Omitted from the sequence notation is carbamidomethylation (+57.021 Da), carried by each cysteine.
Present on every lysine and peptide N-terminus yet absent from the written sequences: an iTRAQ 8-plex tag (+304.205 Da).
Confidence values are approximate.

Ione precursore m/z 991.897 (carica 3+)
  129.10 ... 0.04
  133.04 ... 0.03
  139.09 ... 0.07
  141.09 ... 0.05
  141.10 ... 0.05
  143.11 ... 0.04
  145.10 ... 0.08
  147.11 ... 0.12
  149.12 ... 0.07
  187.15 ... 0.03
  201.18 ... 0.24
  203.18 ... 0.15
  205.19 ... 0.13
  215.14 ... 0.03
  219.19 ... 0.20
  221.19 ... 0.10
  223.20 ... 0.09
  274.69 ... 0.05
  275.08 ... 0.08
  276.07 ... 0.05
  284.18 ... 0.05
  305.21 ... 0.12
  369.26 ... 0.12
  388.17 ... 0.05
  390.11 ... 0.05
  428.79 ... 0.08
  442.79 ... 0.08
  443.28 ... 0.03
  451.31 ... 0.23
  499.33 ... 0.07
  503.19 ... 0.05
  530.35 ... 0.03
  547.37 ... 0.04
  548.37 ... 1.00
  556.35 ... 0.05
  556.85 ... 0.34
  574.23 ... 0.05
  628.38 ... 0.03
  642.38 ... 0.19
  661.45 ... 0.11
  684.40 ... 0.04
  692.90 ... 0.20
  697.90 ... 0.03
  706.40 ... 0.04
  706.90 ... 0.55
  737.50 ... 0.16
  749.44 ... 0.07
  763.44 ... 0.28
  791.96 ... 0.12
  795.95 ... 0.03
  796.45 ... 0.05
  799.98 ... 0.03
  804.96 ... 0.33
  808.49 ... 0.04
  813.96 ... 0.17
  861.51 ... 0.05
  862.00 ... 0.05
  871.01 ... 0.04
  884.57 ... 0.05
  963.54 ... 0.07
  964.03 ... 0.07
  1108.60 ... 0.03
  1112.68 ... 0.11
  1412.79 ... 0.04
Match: KFLDGNELTLADCNLLPK - confident, 99%
PTMs: only the fixed ones; Chemical formula: C112[13C]21H221N32[15N]3O38S; Calculated mass: 2972.6773 Da; Backbone bonds with an ion: 12 of 17; Order taken from the database: G5-N6, L10-D12, C13-L15
Annotation:
  129.10 ... 0.04 <none>
  133.04 ... 0.03 <immonium C(cam)>
  139.09 ... 0.07 <none>
  141.09 ... 0.05 <none>
  141.10 ... 0.05 <none>
  143.11 ... 0.04 <none>
  145.10 ... 0.08 <none>
  147.11 ... 0.12 <none>
  149.12 ... 0.07 <none>
  187.15 ... 0.03 <none>
  201.18 ... 0.24 <none>
  203.18 ... 0.15 <none>
  205.19 ... 0.13 <none>
  215.14 ... 0.03 <int LT>
  219.19 ... 0.20 <none>
  221.19 ... 0.10 <none>
  223.20 ... 0.09 <none>
  274.69 ... 0.05 <y2²⁺>
  275.08 ... 0.08 <int CN>
  276.07 ... 0.05 <int DC>
  284.18 ... 0.05 <none>
  305.21 ... 0.12 <whole tag>
  369.26 ... 0.12 <b1²⁺>
  388.17 ... 0.05 <none>
  390.11 ... 0.05 <int DCN>
  428.79 ... 0.08 <none>
  442.79 ... 0.08 <b2²⁺>
  443.28 ... 0.03 <none>
  451.31 ... 0.23 <y1>
  499.33 ... 0.07 <b3²⁺>
  503.19 ... 0.05 <none>
  530.35 ... 0.03 <y2-H2O>
  547.37 ... 0.04 <none>
  548.37 ... 1.00 <y2>
  556.35 ... 0.05 <none>
  556.85 ... 0.34 <b4²⁺>
  574.23 ... 0.05 <none>
  628.38 ... 0.03 <none>
  642.38 ... 0.19 <b6²⁺>
  661.45 ... 0.11 <y3>
  684.40 ... 0.04 <none>
  692.90 ... 0.20 <none>
  697.90 ... 0.03 <b7-H2O²⁺>
  706.40 ... 0.04 <none>
  706.90 ... 0.55 <b7²⁺>
  737.50 ... 0.16 <b1>
  749.44 ... 0.07 <none>
  763.44 ... 0.28 <b8²⁺>
  791.96 ... 0.12 <none>
  795.95 ... 0.03 <none>
  796.45 ... 0.05 <none>
  799.98 ... 0.03 <none>
  804.96 ... 0.33 <b9-H2O²⁺>
  808.49 ... 0.04 <none>
  813.96 ... 0.17 <b9²⁺>
  861.51 ... 0.05 <b10-H2O²⁺>
  862.00 ... 0.05 <b10-NH3²⁺>
  871.01 ... 0.04 <none>
  884.57 ... 0.05 <b2>
  963.54 ... 0.07 <b12²⁺>
  964.03 ... 0.07 <none>
  1108.60 ... 0.03 <none>
  1112.68 ... 0.11 <b4>
  1412.79 ... 0.04 <b7>

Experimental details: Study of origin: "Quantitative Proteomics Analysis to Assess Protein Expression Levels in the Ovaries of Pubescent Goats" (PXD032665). Derived from Capra hircus. Sample conditions: strain: Anhui white goat; material: ovary; itraq mix: prepubertal and pubertal ovaries. Peptides were produced with trypsin as the protease. Measurements were performed with Q Exactive HF as the instrument.